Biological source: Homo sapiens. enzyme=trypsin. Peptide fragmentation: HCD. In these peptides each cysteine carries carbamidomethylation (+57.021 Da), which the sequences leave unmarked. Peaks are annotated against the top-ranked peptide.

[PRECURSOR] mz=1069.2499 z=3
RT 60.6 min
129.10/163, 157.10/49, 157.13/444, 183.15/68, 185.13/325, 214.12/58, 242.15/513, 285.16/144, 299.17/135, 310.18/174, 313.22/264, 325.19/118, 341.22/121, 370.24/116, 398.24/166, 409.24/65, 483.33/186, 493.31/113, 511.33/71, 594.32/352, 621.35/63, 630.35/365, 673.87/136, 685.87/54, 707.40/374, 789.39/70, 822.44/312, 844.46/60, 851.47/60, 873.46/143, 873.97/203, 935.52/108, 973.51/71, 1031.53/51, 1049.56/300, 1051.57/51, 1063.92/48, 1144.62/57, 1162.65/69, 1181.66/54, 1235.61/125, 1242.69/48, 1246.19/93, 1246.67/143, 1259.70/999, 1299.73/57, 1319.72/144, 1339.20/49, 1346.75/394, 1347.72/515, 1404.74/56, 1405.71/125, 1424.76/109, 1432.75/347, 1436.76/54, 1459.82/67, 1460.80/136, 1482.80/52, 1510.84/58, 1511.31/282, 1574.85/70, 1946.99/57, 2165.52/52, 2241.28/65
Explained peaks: y2 at 310.18, y3 at 409.24, y5 at 594.32, y6 at 707.40, y7 at 822.44, y8 at 935.52, y9 at 1049.56, y10 at 1162.65, y11 at 1259.70, y11^2 at 630.35, y12 at 1346.75, y12^2 at 673.87, y13 at 1459.82, y14 at 1574.85, y23^2 at 1347.72, y25^2 at 1432.75, b2 at 185.13, b3 at 242.15, b4 at 341.22, b5 at 398.24, b6 at 511.33, b9 at 844.46, b12^2 at 621.35, b16^2 at 873.46, b18^2 at 973.51, y1-H2O at 129.10, y9-H2O at 1031.53, y10-H2O at 1144.62, y11-NH3 at 1242.69, y17-NH3 at 1946.99, y18-H2O^2 at 1051.57, y23-NH3^2 at 1339.20, b6-H2O at 493.31, a2 at 157.13, a4 at 313.22, a5 at 370.24, a6 at 483.33, internal GV at 157.10, internal GVG at 214.12, internal GQV at 285.16, internal IGQ at 299.17, internal PLN at 325.19
Suggested sequence: AIGVGLGFELQRLEFDLSPLNLDIGQVYK via the M+1 peak (90%)
Modified residues: none; Intensity explained: 80%; Bonds covered: 19 of 28; Measured neutral mass: 3204.728 Da (M+1 peak); Residues whose order the peaks leave open: A1-I2, G7-E9, L10-R12, L13-F15, G25-Q26, Y28-K29